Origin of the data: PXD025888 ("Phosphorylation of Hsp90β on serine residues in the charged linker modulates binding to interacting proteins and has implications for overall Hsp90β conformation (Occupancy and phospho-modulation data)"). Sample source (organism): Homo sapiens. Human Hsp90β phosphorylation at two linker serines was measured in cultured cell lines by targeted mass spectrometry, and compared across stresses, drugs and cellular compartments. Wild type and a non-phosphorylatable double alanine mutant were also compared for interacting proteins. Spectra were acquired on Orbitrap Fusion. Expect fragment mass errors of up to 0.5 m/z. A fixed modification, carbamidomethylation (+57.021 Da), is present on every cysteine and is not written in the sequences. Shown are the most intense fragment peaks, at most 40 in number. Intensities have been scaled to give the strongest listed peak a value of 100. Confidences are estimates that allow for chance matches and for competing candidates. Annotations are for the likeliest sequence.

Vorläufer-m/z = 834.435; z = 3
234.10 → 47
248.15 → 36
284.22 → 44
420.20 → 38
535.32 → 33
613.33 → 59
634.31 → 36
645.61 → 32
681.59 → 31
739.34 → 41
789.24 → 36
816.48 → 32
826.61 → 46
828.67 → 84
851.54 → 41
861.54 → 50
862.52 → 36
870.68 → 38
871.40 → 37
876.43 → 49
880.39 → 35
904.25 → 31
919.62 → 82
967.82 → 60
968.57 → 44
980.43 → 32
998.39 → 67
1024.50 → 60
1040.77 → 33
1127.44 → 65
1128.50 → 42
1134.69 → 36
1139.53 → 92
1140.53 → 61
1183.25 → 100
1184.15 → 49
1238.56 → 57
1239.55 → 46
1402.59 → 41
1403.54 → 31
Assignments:
mz,ion
284.22,y2 +EK[Label:13C(6)15N(2)]
420.20,y3 +K[Label:13C(6)15N(2)]
535.32,y4 +D
634.31,y5 +V
861.54,y7 +VQ
1024.50,y8 +Y
1139.53,y9 +D
1238.56,y10 +V
904.25,y15²⁺
1040.77,y18²⁺ +SSV
1134.69,y20²⁺ +ST
1183.25,y21²⁺ +P
789.24,y21³⁺
234.10,b2 +K[Label:13C(6)15N(2)]P
998.39,b10
1127.44,b11 +E
739.34,b14²⁺ +K[Label:13C(6)15N(2)]VD
870.68,b16²⁺ +YV
980.43,b10-H2O
828.67,precursor-H2O³⁺
1128.50,b11 isotope
1140.53,y9 isotope
1239.55,y10 isotope
Peptide: K[Label:13C(6)15N(2)]PSTSSVTSDEK[Label:13C(6)15N(2)]VDYVQVDK[Label:13C(6)15N(2)]EK[Label:13C(6)15N(2)], 0.99
PTMs: a heavy SILAC label on K1, a heavy SILAC label on K12, a heavy SILAC label on K20 and a heavy SILAC label on K22 | Elemental formula: C81[13C]24H173N19[15N]8O41 | Calculated mass: 2500.2850 Da | Explained intensity: 61% | Cleavages seen: 15 of 21 | Species: Homo sapiens | Order not shown by the fragments: S3-T4, S5-V7, T8-D10, E21-K22